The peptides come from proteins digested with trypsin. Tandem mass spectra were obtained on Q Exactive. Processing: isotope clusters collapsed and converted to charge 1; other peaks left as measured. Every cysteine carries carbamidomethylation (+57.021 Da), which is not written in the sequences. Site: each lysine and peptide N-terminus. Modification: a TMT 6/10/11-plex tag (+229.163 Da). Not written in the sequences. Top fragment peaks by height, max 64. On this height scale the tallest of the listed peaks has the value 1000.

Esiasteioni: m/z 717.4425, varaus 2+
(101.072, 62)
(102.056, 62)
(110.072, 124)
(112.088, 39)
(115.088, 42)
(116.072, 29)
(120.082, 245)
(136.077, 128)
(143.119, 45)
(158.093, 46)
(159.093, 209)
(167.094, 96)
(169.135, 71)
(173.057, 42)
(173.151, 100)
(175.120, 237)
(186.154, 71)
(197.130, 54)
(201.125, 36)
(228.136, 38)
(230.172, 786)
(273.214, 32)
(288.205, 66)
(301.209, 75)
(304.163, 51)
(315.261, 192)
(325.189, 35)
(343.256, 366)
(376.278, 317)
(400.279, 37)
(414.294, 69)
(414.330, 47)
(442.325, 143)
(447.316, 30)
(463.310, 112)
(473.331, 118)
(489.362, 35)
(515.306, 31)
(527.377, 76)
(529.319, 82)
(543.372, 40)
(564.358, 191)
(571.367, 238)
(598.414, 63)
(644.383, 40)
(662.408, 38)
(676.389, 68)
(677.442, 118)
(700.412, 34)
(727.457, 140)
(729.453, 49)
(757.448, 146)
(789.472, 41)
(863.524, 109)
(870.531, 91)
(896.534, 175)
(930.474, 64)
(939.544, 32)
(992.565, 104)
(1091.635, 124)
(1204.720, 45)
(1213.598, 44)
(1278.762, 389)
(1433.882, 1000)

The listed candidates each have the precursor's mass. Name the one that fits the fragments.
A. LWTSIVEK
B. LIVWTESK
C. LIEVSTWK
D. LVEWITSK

Pick D, LVEWITSK. Looking at matched b and y ions, we get 3 for A, 4 for B, 3 for C and 12 for D.

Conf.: 99%
Assignments:
102.056: immonium E
159.093: immonium W
230.172: whole tag
315.261: a1+
343.256: b1+
376.278: y1+
414.330: a2+
442.325: b2+
463.310: y2+
543.372: a3+
564.358: y3+
571.367: b3+
677.442: y4+
729.453: a4+
757.448: b4+
863.524: y5+
870.531: b5+
992.565: y6+
1091.635: y7+
1433.882: precursor+